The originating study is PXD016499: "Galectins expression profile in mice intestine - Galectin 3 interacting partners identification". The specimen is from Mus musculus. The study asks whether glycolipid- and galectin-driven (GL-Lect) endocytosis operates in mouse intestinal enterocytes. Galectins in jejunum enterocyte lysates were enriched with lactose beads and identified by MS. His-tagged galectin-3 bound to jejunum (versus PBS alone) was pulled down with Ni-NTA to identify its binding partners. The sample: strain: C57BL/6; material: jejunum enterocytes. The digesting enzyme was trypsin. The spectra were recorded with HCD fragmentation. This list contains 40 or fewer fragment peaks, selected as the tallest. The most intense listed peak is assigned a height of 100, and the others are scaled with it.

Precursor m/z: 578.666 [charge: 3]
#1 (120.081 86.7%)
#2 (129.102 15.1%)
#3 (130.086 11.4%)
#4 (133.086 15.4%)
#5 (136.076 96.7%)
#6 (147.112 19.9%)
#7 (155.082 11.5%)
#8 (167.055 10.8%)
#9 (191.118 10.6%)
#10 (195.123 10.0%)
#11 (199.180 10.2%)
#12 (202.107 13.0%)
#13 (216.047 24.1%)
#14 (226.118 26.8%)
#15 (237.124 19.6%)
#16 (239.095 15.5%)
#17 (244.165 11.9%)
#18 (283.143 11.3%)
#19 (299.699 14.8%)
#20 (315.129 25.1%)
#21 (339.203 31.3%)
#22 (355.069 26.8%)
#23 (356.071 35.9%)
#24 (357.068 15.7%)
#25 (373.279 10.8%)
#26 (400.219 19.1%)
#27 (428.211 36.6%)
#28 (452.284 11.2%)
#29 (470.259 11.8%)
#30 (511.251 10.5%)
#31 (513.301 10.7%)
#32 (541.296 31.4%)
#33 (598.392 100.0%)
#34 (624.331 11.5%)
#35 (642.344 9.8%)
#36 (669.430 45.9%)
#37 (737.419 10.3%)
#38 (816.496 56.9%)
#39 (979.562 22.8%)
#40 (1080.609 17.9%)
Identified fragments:
ion	m/z
y(1)	147.112
y(3)	373.279
y(5)	598.392
y(5)++	299.699
y(6)	669.430
y(7)	816.496
y(8)	979.562
y(9)	1080.609
b(4)	315.129
b(5)	428.211
b(6)	541.296
y(1)-H2O	129.102
y(1)-NH3	130.086
b(8)-H2O	737.419
a(5)	400.219
a(6)	513.301
int(PQ)	226.118
int(PQL)	339.203
int(PQLL)	452.284
F immonium	120.081
Y immonium	136.076
Candidate: AGADIIITYFAPQLLK, secure, 99%
Mods: none | Protein: Delta-aminolevulinic acid dehydratase (Alad, P10518) | Species: Mus musculus | Measured neutral mass: 1732.976 Da